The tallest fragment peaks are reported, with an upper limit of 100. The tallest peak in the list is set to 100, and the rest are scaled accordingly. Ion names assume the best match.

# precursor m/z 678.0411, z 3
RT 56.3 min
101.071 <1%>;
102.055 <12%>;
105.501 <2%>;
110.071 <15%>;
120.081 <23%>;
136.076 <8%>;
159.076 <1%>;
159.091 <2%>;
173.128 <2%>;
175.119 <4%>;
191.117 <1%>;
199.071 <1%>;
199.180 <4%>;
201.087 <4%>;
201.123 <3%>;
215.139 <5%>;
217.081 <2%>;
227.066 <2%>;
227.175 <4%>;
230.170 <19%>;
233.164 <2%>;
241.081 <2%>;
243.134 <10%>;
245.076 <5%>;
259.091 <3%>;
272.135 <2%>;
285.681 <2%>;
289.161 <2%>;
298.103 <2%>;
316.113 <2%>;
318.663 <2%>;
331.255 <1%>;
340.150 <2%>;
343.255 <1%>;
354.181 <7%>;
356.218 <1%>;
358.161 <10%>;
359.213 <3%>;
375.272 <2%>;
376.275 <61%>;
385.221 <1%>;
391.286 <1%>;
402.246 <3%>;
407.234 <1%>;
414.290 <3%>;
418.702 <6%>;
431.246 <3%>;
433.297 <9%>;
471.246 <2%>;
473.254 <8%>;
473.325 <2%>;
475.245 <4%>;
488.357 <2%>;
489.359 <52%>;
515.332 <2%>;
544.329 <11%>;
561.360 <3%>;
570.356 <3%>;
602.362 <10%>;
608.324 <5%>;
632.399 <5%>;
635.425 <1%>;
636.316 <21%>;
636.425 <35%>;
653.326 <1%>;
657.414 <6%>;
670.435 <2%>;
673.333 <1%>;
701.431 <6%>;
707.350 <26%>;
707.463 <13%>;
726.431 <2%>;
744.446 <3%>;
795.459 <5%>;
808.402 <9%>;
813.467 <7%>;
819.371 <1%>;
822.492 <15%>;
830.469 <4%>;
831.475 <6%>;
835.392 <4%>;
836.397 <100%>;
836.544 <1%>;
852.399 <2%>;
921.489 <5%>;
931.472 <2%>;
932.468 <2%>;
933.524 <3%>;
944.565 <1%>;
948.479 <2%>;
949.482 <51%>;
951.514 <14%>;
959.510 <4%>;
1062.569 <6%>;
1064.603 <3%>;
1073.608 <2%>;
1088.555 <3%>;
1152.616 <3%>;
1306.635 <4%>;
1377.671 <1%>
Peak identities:
- 102.055: imm E
- 175.119: y1
- 230.170: tag ion
- 272.135: y2-NH3
- 289.161: y2
- 385.221: y3-NH3
- 402.246: y3
- 431.246: b2
- 515.332: y4
- 544.329: b3
- 602.362: y5
- 657.414: b4
- 701.431: y6
- 726.431: b5-H2O
- 744.446: b5
- 813.467: b6-H2O
- 830.469: y7
- 831.475: b6
- 944.565: b7
- 959.510: y8
- 1073.608: b8
- 1088.555: y9
Possible sequences:
1. (+229.16)-NSLISSLEEEVSILNR - probable, 90%
Mods: a TMT 6/10/11-plex tag on the N-terminus
Elemental formula: C84[13C]4H151N22[15N]O31
Error: -1.8 ppm
Intensity explained: 15%
Protein match: Nuclear mitotic apparatus protein 1 (NUMA1, Q14980)
Residues: 1224-1239
Protein's organism: Homo sapiens
Measured neutral mass: 2031.101 Da
Stretches of unproven order: N1-S2

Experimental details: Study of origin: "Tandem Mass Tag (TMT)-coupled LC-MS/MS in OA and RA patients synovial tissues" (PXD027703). Material from Homo sapiens was analysed. The proteins had been digested by trypsin. Setup: Q Exactive, HCD.